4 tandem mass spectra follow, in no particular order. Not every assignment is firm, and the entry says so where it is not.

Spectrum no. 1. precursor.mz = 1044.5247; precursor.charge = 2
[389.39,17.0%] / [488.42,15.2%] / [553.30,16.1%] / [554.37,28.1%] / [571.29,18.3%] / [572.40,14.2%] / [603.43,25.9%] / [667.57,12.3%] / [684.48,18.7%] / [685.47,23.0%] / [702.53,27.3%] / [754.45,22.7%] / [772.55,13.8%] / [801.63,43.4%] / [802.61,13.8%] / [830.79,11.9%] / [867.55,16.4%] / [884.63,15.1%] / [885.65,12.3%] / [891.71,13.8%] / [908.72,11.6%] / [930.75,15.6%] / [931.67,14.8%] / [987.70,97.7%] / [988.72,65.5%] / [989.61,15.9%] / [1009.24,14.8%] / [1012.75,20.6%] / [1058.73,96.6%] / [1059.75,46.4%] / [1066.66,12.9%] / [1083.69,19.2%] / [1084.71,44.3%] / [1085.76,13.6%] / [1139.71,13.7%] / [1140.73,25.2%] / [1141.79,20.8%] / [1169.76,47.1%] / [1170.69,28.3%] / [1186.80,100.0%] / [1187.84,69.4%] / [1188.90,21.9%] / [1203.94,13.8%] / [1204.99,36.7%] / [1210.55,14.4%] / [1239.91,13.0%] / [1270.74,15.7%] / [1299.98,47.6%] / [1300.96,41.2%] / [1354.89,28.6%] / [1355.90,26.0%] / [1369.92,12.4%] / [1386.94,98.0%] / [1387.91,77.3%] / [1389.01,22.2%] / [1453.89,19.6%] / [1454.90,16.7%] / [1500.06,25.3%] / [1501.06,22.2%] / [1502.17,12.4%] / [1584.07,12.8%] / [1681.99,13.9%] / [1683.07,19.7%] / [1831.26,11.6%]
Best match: QEN(deam)SELSLQAGEVVDVIEK
Confidence: strong, 90%
Elemental formula: C88H146N22O36 | Theoretical neutral mass: 2087.0270 Da | Backbone bonds with an ion: 11 of 18
Assigned peaks:
[389.39,17.0%] [y3] / [488.42,15.2%] [y4] / [553.30,16.1%] [unknown] / [554.37,28.1%] [unknown] / [571.29,18.3%] [b5-H2O] / [572.40,14.2%] [unknown] / [603.43,25.9%] [y5] / [667.57,12.3%] [unknown] / [684.48,18.7%] [b6-H2O] / [685.47,23.0%] [b6-NH3] / [702.53,27.3%] [y6 or b6] / [754.45,22.7%] [unknown] / [772.55,13.8%] [b7-NH3] / [801.63,43.4%] [y7] / [802.61,13.8%] [y7 13C] / [830.79,11.9%] [unknown] / [867.55,16.4%] [unknown] / [884.63,15.1%] [b8-H2O] / [885.65,12.3%] [unknown] / [891.71,13.8%] [unknown] / [908.72,11.6%] [unknown] / [930.75,15.6%] [y8] / [931.67,14.8%] [unknown] / [987.70,97.7%] [y9] / [988.72,65.5%] [y9 13C] / [989.61,15.9%] [unknown] / [1009.24,14.8%] [unknown] / [1012.75,20.6%] [unknown] / [1058.73,96.6%] [y10] / [1059.75,46.4%] [y10 13C] / [1066.66,12.9%] [unknown] / [1083.69,19.2%] [b10-H2O] / [1084.71,44.3%] [unknown] / [1085.76,13.6%] [unknown] / [1139.71,13.7%] [unknown] / [1140.73,25.2%] [b11-H2O] / [1141.79,20.8%] [b11-H2O 13C] / [1169.76,47.1%] [y11-NH3] / [1170.69,28.3%] [y11-NH3 13C] / [1186.80,100.0%] [y11] / [1187.84,69.4%] [y11 13C] / [1188.90,21.9%] [unknown] / [1203.94,13.8%] [unknown] / [1204.99,36.7%] [unknown] / [1210.55,14.4%] [unknown] / [1239.91,13.0%] [unknown] / [1270.74,15.7%] [b12-NH3] / [1299.98,47.6%] [y12] / [1300.96,41.2%] [y12 13C] / [1354.89,28.6%] [unknown] / [1355.90,26.0%] [unknown] / [1369.92,12.4%] [y13-NH3] / [1386.94,98.0%] [y13] / [1387.91,77.3%] [y13 13C] / [1389.01,22.2%] [unknown] / [1453.89,19.6%] [unknown] / [1454.90,16.7%] [unknown] / [1500.06,25.3%] [y14] / [1501.06,22.2%] [y14 13C] / [1502.17,12.4%] [unknown] / [1584.07,12.8%] [unknown] / [1681.99,13.9%] [b16-H2O] / [1683.07,19.7%] [unknown] / [1831.26,11.6%] [unknown]

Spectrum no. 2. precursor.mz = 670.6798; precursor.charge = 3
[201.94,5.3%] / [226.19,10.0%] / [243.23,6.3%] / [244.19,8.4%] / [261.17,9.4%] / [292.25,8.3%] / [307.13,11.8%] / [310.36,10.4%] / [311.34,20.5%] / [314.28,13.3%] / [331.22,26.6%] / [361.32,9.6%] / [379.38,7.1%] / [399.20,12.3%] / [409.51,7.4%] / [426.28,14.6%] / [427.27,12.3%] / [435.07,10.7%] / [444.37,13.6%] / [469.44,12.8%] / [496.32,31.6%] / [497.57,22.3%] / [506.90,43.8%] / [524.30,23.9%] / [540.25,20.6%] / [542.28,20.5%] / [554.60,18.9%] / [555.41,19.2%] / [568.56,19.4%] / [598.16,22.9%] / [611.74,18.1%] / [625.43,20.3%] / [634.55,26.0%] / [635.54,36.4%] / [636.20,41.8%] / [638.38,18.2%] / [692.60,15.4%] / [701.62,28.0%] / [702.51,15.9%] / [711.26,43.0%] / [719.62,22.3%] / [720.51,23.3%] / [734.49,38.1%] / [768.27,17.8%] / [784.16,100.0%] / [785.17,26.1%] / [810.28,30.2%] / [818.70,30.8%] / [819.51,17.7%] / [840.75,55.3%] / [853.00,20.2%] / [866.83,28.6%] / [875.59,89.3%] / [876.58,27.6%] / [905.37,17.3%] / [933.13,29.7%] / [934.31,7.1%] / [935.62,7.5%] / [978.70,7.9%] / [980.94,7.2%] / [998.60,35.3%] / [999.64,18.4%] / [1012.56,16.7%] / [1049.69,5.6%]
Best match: SNEIKESPLHGTQNTINK
Confidence: very strong, 99%
Elemental formula: C84H140N26O31 | Theoretical neutral mass: 2009.0178 Da | Backbone bonds with an ion: 6 of 17
Assigned peaks:
[201.94,5.3%] [unknown] / [226.19,10.0%] [unknown] / [243.23,6.3%] [y2-H2O] / [244.19,8.4%] [y2-NH3] / [261.17,9.4%] [y2] / [292.25,8.3%] [unknown] / [307.13,11.8%] [unknown] / [310.36,10.4%] [unknown] / [311.34,20.5%] [unknown] / [314.28,13.3%] [unknown] / [331.22,26.6%] [b3] / [361.32,9.6%] [unknown] / [379.38,7.1%] [b10+++] / [399.20,12.3%] [unknown] / [409.51,7.4%] [unknown] / [426.28,14.6%] [b4-H2O] / [427.27,12.3%] [unknown] / [435.07,10.7%] [unknown] / [444.37,13.6%] [b4] / [469.44,12.8%] [unknown] / [496.32,31.6%] [unknown] / [497.57,22.3%] [unknown] / [506.90,43.8%] [y9++] / [524.30,23.9%] [unknown] / [540.25,20.6%] [unknown] / [542.28,20.5%] [unknown] / [554.60,18.9%] [unknown] / [555.41,19.2%] [unknown] / [568.56,19.4%] [b10++] / [598.16,22.9%] [unknown] / [611.74,18.1%] [unknown] / [625.43,20.3%] [unknown] / [634.55,26.0%] [unknown] / [635.54,36.4%] [unknown] / [636.20,41.8%] [unknown] / [638.38,18.2%] [unknown] / [692.60,15.4%] [unknown] / [701.62,28.0%] [unknown] / [702.51,15.9%] [unknown] / [711.26,43.0%] [b13++ or y13-H2O++] / [719.62,22.3%] [unknown] / [720.51,23.3%] [unknown] / [734.49,38.1%] [unknown] / [768.27,17.8%] [unknown] / [784.16,100.0%] [y14++] / [785.17,26.1%] [unknown] / [810.28,30.2%] [unknown] / [818.70,30.8%] [y7 or b15++] / [819.51,17.7%] [unknown] / [840.75,55.3%] [y15++] / [853.00,20.2%] [unknown] / [866.83,28.6%] [unknown] / [875.59,89.3%] [y8] / [876.58,27.6%] [y8 13C] / [905.37,17.3%] [y16++] / [933.13,29.7%] [unknown] / [934.31,7.1%] [unknown] / [935.62,7.5%] [unknown] / [978.70,7.9%] [unknown] / [980.94,7.2%] [unknown] / [998.60,35.3%] [b9] / [999.64,18.4%] [b9 13C] / [1012.56,16.7%] [y9] / [1049.69,5.6%] [unknown]

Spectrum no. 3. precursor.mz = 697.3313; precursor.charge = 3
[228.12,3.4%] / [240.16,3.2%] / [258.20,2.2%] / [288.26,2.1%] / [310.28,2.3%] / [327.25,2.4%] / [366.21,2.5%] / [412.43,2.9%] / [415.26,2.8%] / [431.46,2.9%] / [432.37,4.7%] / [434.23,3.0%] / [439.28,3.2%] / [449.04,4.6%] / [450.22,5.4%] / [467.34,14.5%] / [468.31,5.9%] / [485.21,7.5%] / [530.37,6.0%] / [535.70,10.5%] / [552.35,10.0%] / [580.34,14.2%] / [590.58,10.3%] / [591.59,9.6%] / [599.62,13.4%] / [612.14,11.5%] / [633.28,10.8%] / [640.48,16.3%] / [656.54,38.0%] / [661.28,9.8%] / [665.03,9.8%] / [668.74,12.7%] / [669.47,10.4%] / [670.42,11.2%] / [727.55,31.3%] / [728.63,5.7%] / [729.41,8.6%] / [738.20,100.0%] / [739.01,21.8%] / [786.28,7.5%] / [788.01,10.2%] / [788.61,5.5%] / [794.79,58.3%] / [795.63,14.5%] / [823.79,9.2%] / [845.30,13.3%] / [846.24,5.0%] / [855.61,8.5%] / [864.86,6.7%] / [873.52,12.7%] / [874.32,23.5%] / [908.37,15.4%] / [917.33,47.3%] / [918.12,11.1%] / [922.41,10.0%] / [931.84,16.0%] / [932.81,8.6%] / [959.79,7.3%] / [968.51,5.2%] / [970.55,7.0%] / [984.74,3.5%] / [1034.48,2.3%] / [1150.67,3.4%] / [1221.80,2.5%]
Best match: EQSGTIYLQHADE(cam)EREK
Confidence: very weak, 30%
Runners-up: EQSGTIYLQHADEE(cam)REK [very weak, 25%]; EQSGTIYLQHAD(cam)EEREK [very weak, 10%]; EQSGTIYLQHADEERE(cam)K [very weak, 5%]
The site of the modification is ambiguous.
Assigned peaks, taking the likeliest candidate:
[228.12,3.4%] [unknown] / [240.16,3.2%] [b2-H2O] / [258.20,2.2%] [unknown] / [288.26,2.1%] [unknown] / [310.28,2.3%] [unknown] / [327.25,2.4%] [b3-H2O] / [366.21,2.5%] [unknown] / [412.43,2.9%] [unknown] / [415.26,2.8%] [y3-NH3] / [431.46,2.9%] [unknown] / [432.37,4.7%] [unknown] / [434.23,3.0%] [unknown] / [439.28,3.2%] [unknown] / [449.04,4.6%] [unknown] / [450.22,5.4%] [unknown] / [467.34,14.5%] [y7++] / [468.31,5.9%] [unknown] / [485.21,7.5%] [b5-H2O] / [530.37,6.0%] [unknown] / [535.70,10.5%] [y8++] / [552.35,10.0%] [unknown] / [580.34,14.2%] [unknown] / [590.58,10.3%] [unknown] / [591.59,9.6%] [unknown] / [599.62,13.4%] [y9++ or b15-H2O+++] / [612.14,11.5%] [unknown] / [633.28,10.8%] [unknown] / [640.48,16.3%] [unknown] / [656.54,38.0%] [y10++] / [661.28,9.8%] [unknown] / [665.03,9.8%] [unknown] / [668.74,12.7%] [unknown] / [669.47,10.4%] [unknown] / [670.42,11.2%] [unknown] / [727.55,31.3%] [unknown] / [728.63,5.7%] [unknown] / [729.41,8.6%] [unknown] / [738.20,100.0%] [y11++] / [739.01,21.8%] [unknown] / [786.28,7.5%] [unknown] / [788.01,10.2%] [unknown] / [788.61,5.5%] [unknown] / [794.79,58.3%] [y12++] / [795.63,14.5%] [unknown] / [823.79,9.2%] [unknown] / [845.30,13.3%] [y13++ or y6-NH3] / [846.24,5.0%] [unknown] / [855.61,8.5%] [unknown] / [864.86,6.7%] [unknown] / [873.52,12.7%] [y14++] / [874.32,23.5%] [unknown] / [908.37,15.4%] [unknown] / [917.33,47.3%] [y15++] / [918.12,11.1%] [unknown] / [922.41,10.0%] [unknown] / [931.84,16.0%] [unknown] / [932.81,8.6%] [unknown] / [959.79,7.3%] [unknown] / [968.51,5.2%] [unknown] / [970.55,7.0%] [unknown] / [984.74,3.5%] [unknown] / [1034.48,2.3%] [unknown] / [1150.67,3.4%] [unknown] / [1221.80,2.5%] [unknown]

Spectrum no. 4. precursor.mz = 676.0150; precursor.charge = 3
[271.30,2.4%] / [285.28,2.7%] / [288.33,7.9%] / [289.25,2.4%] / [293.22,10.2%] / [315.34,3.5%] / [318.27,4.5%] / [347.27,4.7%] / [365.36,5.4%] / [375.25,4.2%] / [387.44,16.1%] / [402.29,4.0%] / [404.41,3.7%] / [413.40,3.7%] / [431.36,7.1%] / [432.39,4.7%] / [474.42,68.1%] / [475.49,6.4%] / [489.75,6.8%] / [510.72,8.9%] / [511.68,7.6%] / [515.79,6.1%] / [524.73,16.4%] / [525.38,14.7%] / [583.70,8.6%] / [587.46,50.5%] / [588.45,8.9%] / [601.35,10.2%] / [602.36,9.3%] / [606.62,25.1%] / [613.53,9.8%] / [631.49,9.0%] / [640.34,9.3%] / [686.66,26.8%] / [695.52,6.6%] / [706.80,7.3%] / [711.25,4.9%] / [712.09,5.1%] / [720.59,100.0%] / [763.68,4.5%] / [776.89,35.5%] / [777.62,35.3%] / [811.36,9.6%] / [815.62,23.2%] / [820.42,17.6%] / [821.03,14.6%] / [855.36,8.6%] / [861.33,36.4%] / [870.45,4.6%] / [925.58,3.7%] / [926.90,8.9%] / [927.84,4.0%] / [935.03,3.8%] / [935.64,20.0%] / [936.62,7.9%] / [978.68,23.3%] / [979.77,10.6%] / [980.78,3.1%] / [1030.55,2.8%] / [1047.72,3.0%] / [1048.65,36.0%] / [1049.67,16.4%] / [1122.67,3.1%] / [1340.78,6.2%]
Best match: (ac)-FQLTDC(cam)QIYEVLSVIR
Confidence: strong, 85%
Elemental formula: C91H144N22O28S | Theoretical neutral mass: 2025.0241 Da | Backbone bonds with an ion: 11 of 15
Assigned peaks:
[271.30,2.4%] [y2-NH3] / [285.28,2.7%] [unknown] / [288.33,7.9%] [y2] / [289.25,2.4%] [unknown] / [293.22,10.2%] [unknown] / [315.34,3.5%] [unknown] / [318.27,4.5%] [b2] / [347.27,4.7%] [unknown] / [365.36,5.4%] [unknown] / [375.25,4.2%] [unknown] / [387.44,16.1%] [y3] / [402.29,4.0%] [unknown] / [404.41,3.7%] [unknown] / [413.40,3.7%] [b3-H2O] / [431.36,7.1%] [b3] / [432.39,4.7%] [unknown] / [474.42,68.1%] [y4] / [475.49,6.4%] [y4 13C] / [489.75,6.8%] [unknown] / [510.72,8.9%] [unknown] / [511.68,7.6%] [unknown] / [515.79,6.1%] [unknown] / [524.73,16.4%] [b8++] / [525.38,14.7%] [unknown] / [583.70,8.6%] [unknown] / [587.46,50.5%] [y5] / [588.45,8.9%] [y5 13C] / [601.35,10.2%] [unknown] / [602.36,9.3%] [unknown] / [606.62,25.1%] [b9++] / [613.53,9.8%] [unknown] / [631.49,9.0%] [unknown] / [640.34,9.3%] [unknown] / [686.66,26.8%] [y6] / [695.52,6.6%] [unknown] / [706.80,7.3%] [unknown] / [711.25,4.9%] [unknown] / [712.09,5.1%] [unknown] / [720.59,100.0%] [b11++] / [763.68,4.5%] [unknown] / [776.89,35.5%] [b12++] / [777.62,35.3%] [unknown] / [811.36,9.6%] [unknown] / [815.62,23.2%] [y7] / [820.42,17.6%] [b13++] / [821.03,14.6%] [unknown] / [855.36,8.6%] [y14++] / [861.33,36.4%] [b14-H2O++] / [870.45,4.6%] [unknown] / [925.58,3.7%] [unknown] / [926.90,8.9%] [b15++] / [927.84,4.0%] [unknown] / [935.03,3.8%] [unknown] / [935.64,20.0%] [b7] / [936.62,7.9%] [b7 13C] / [978.68,23.3%] [y8] / [979.77,10.6%] [y8 13C] / [980.78,3.1%] [unknown] / [1030.55,2.8%] [b8-H2O] / [1047.72,3.0%] [unknown] / [1048.65,36.0%] [b8] / [1049.67,16.4%] [b8 13C] / [1122.67,3.1%] [unknown] / [1340.78,6.2%] [b10]

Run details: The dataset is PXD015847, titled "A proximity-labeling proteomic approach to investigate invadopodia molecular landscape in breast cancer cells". Sample origin: Homo sapiens. BioID proximity biotinylation was used to map the in-cell neighbours of the invadopodia protein Tks5 in MDA-MB-231 breast cancer cells seeded on gelatin. Biotinylated proteins captured from cells expressing full-length Tks5-BirA*, PX-domain-deleted Tks5-BirA* (short form, not localized to invadopodia) or BirA* alone were compared by label-free quantification, with biological duplicates each injected three times. The digest was prepared with trypsin. Acquired on LTQ Orbitrap Velos. Fragment tolerance: 0.5 m/z.